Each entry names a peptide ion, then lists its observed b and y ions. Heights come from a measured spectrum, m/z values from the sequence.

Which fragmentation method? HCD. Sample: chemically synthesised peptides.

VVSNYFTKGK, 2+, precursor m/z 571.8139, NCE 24
147.113 145 y1
199.144 343 b2
204.134 68 y2
286.176 80 b3
472.745 328 y8^2
522.280 198 y9^2
580.345 107 y5
743.409 83 y6
857.452 116 y7
944.484 999 y8

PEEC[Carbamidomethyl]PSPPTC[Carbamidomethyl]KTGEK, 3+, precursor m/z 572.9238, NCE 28
147.113 56 y1
227.103 194 b2
276.155 9 y2
333.177 12 y3
356.145 104 b3
434.225 36 y4
460.729 53 y8^2
509.255 999 y9^2
516.176 391 b4
552.771 30 y10^2
562.320 16 y5
601.298 194 y11^2
681.313 139 y12^2
692.797 8 b12^2
700.261 385 b6
722.350 81 y6
745.834 197 y13^2
785.829 16 b14^2
810.356 161 y14^2
823.398 125 y7
920.451 495 y8
1017.503 386 y9
1104.535 27 y10
1201.588 40 y11

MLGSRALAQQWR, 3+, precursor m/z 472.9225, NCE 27
175.119 12 y1
245.132 41 b2
245.132 41 y3^2
302.153 3 b3
308.665 3 b6^2
309.161 2 y4^2
344.680 2 y5^2
361.198 10 y2
365.207 3 b7^2
489.257 17 y3
514.791 3 y8^2
558.307 18 y9^2
586.818 999 y10^2
616.324 5 b6
617.315 22 y4
643.360 534 y11^2
688.353 21 y5
729.408 7 b7
800.445 6 b8
801.437 5 y6
872.474 7 y7
928.503 2 b9

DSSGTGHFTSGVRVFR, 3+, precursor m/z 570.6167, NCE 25
175.119 45 y1
203.066 116 b2
448.167 54 b5
461.267 68 y8^2
534.801 311 y9^2
603.331 256 y10^2
631.841 787 y11^2
682.365 336 y12^2
710.876 999 y13^2
754.392 593 y14^2

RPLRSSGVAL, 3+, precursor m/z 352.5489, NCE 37
132.102 999 y1
203.139 161 y2
254.161 82 b2
262.177 78 b4^2
349.209 96 b6^2
367.245 68 b3
377.720 808 b7^2
427.254 131 b8^2
697.410 77 b6
754.432 193 b7
853.500 57 b8

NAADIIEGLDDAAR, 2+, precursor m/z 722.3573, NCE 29
175.119 54 y1
186.087 619 b2
246.156 31 y2
257.124 300 b3
317.193 127 y3
372.151 999 b4
432.220 132 y4
480.243 18 y9^2
485.235 453 b5
536.785 10 y10^2
547.247 170 y5
598.320 104 b6
629.817 6 y12^2
660.331 94 y6
665.336 3 y13^2
717.353 749 y7
727.362 46 b7
784.384 15 b8
846.395 831 y8
897.468 8 b9
959.479 945 y9
1072.563 249 y10
1187.590 397 y11
1258.627 217 y12
1329.664 3 y13

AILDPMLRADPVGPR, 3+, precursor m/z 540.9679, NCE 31
175.119 52 y1
185.128 178 b2
263.161 5 y5^2
298.213 18 b3
329.193 7 y3
413.239 15 b4
428.262 4 y4
434.243 7 y8^2
490.785 10 y9^2
491.281 4 b9^2
525.314 288 y5
556.306 11 y10^2
597.321 8 b11^2
604.832 999 y11^2
640.341 4 y6
662.346 205 y12^2
675.366 7 b13^2
711.378 10 y7
718.888 647 y13^2
723.892 4 b14^2
754.417 7 b7
775.430 10 y14^2
1096.582 3 b10

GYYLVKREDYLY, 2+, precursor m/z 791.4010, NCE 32
182.081 165 y1
221.092 330 b2
295.165 160 y2
384.155 999 b3
497.239 227 b4
505.277 33 b8^2
543.285 24 y8^2
562.790 359 b9^2
596.308 59 b5
599.827 84 y9^2
644.322 133 b10^2
681.359 160 y10^2
700.864 172 b11^2
762.890 32 y11^2
858.399 270 y6
880.504 51 b7
986.494 587 y7
1009.547 51 b8
1085.563 745 y8
1124.573 351 b9
1198.647 517 y9
1287.637 186 b10
1361.710 212 y10

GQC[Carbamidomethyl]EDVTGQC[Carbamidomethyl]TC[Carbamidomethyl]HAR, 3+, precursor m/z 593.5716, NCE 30
175.119 431 y1
186.087 732 b2
246.156 234 y2
346.118 197 b3
383.215 190 y3
466.695 87 y7^2
495.206 567 y8^2
543.246 246 y4
545.729 754 y9^2
595.264 402 y10^2
644.293 290 y5
652.777 743 y11^2
717.298 614 y12^2
797.314 999 y13^2
804.324 428 y6
932.383 115 y7
989.404 403 y8
1090.452 374 y9

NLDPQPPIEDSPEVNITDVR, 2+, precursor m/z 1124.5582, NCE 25
175.119 19 y1
228.134 55 b2
274.187 42 y2
343.161 51 b3
389.214 16 y3
440.214 18 b4
490.262 35 y4
568.273 132 b5
603.346 12 y5
665.325 21 b6
717.389 55 y6
816.457 13 y7
840.926 999 y15^2
875.462 31 b8
904.955 8 y16^2
953.481 716 y17^2
1004.505 23 b9
1010.995 179 y18^2
1042.553 58 y9
1067.537 15 y19^2
1119.532 16 b10
1129.585 54 y10
1206.564 20 b11
1244.612 42 y11
1373.654 55 y12
1432.659 3 b13
1486.738 7 y13
1531.728 20 b14
1583.791 45 y14
1645.770 6 b15
1680.844 272 y15
1758.854 4 b16
1859.902 3 b17
1905.955 23 y17
1974.929 3 b18

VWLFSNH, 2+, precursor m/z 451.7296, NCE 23
156.077 47 y1
270.120 31 y2
286.155 629 b2
357.152 85 y3
399.239 71 b3
402.195 76 y6^2
504.220 329 y4
546.307 7 b4
617.304 999 y5
803.383 130 y6